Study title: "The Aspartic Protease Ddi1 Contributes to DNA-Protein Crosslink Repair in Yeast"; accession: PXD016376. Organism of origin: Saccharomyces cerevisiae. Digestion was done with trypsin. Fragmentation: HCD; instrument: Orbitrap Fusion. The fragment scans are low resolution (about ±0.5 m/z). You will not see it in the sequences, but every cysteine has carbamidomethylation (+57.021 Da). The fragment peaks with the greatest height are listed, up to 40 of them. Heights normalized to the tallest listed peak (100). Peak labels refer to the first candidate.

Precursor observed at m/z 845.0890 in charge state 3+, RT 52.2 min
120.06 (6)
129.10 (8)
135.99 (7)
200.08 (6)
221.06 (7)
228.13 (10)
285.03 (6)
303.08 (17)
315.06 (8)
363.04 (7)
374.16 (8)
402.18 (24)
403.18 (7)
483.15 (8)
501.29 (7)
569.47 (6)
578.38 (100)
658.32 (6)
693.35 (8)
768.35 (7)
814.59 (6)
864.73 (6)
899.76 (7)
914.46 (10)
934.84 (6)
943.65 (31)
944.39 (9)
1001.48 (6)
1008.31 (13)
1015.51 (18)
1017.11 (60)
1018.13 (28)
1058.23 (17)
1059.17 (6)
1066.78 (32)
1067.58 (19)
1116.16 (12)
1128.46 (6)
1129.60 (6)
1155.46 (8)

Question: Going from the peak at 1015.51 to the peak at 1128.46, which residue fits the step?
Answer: Spacing 112.95 -> leucine or isoleucine (L/I), residue mass 113.08.

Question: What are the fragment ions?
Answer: 363.04 y3, 658.32 y6, 914.46 y8, 1015.51 y9, 1128.46 y10, 943.65 y17^2, 1017.11 y18^2, 1066.78 y19^2, 1116.16 y20^2, 303.08 b3, 402.18 b4, 501.29 b5, 129.10 y1-H2O, 768.35 y7-H2O, 1058.23 y19-NH3^2, 285.03 b3-H2O, 374.16 a4, 120.06 immonium F, 403.18 b4+i

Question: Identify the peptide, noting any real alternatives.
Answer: SSQVVFSATELQQLTQQSHATDK
Confidence: 0.99
Close rivals: -

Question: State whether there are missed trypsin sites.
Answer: There are none.

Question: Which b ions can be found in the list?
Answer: b3, b4 and b5.

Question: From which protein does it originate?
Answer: Chromatin structure-remodeling complex protein RSC14 (LDB7, P38210), residues 21 to 43.

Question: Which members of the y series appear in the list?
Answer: y3, y6, y8, y9, y10, y17, y18, y19 and y20.